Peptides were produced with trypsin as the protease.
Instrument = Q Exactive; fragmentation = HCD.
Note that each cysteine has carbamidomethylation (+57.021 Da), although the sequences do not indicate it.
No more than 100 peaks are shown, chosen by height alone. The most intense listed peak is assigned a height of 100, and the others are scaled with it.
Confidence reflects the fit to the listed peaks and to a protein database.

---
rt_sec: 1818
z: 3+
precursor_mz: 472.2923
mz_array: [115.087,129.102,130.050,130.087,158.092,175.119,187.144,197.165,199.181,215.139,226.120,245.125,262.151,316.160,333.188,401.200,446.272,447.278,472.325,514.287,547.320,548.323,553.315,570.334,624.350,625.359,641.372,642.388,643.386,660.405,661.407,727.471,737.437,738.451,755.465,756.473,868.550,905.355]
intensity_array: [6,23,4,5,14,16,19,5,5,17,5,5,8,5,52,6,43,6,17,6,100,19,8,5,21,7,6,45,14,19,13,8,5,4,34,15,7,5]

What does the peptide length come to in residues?
Peptide length = 13 residues.

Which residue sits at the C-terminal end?
Arginine, written R.

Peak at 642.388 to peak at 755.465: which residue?
The spacing comes out at 113.077. That corresponds to leucine or isoleucine (L/I), residue mass 113.084.

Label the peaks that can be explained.
* 158.092 = y1-NH3
* 175.119 = y1
* 187.144 = LT-CO internal
* 215.139 = LT internal
* 245.125 = y2-NH3
* 262.151 = y2
* 316.160 = y3-NH3
* 333.188 = y3
* 401.200 = LTGE internal
* 446.272 = y4
* 447.278 = y4 M+1
* 547.320 = y5
* 548.323 = y5 M+1
* 642.388 = b6
* 643.386 = b6 M+1
* 660.405 = y6
* 661.407 = y6 M+1
* 727.471 = a7
* 755.465 = b7
* 756.473 = b7 M+1
* 868.550 = b8

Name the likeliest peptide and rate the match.
KLLTGELLTLASR
Confidence: 99%